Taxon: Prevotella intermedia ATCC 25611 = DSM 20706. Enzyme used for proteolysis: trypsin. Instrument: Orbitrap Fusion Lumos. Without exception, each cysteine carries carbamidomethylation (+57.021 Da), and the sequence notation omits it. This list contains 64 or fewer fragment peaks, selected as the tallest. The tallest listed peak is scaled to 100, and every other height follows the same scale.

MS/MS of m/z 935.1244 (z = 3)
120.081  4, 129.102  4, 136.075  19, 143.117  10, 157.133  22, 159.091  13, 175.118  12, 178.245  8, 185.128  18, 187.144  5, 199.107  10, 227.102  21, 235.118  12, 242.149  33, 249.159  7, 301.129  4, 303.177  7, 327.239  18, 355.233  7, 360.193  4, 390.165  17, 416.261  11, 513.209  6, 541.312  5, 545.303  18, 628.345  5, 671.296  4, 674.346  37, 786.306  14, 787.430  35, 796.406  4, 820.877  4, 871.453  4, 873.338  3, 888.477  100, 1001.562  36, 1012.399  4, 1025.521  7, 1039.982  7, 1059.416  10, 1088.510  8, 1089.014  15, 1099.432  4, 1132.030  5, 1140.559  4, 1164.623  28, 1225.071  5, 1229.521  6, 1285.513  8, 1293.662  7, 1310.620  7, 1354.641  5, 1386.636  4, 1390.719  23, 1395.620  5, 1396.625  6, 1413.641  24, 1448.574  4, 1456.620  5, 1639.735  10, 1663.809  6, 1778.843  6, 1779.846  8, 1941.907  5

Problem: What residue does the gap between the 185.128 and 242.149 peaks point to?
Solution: The gap equals 57.021 and corresponds to glycine (G), which has a residue mass of 57.021.

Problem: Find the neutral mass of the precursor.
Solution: 2802.351 Da, obtained as 3 × (m/z − 1.00728).

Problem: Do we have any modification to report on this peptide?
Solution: Yes, the peptide has deamidation on N10.

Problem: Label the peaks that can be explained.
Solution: imm(Y) = 136.075, a2 = 157.133, imm(W) = 159.091, y1 = 175.118, b2 = 185.128, int. EP-CO = 199.107, int. EP = 227.102, int. PH = 235.118, b3 = 242.149, int. HY = 301.129, y2 = 303.177, a4 = 327.239, b4 = 355.233, int. PEY = 390.165, y3 = 416.261, int. PHYN[Deamidated] = 513.209, b5 = 541.312, y4 = 545.303, b6 = 628.345, y5 = 674.346, y6 = 787.430, y7-NH3 = 871.453, y7 = 888.477, y8 = 1001.562, b9 = 1025.521, y17++ = 1039.982, y18++ = 1088.510, y18++ M+1 = 1089.014, y19++ = 1132.030, y9 = 1164.623, y20++ = 1225.071, y10 = 1293.662, y11 = 1390.719, b13-H2O = 1395.620, b13-NH3 = 1396.625, b13 = 1413.641, b15 = 1639.735, y14 = 1663.809, y15 = 1778.843, y15 M+1 = 1779.846, y16 = 1941.907

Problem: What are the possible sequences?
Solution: ALGIWSPHYN[Deamidated]GSEPEYITIEELQR
How sure: 99%

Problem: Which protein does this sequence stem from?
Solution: DNA/RNA non-specific endonuclease (CUB97_11215, A0A2M8M3Y5), residues 309 to 332; the same sequence is also encoded elsewhere (other genes: 4).

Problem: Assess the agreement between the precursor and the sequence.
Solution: Calculation gives m/z 935.1240, hence an error of +0.5 ppm.

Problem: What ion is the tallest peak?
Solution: The m/z 888.477 peak is y7, meaning the last 7 residues (TIEELQR), charge 1+.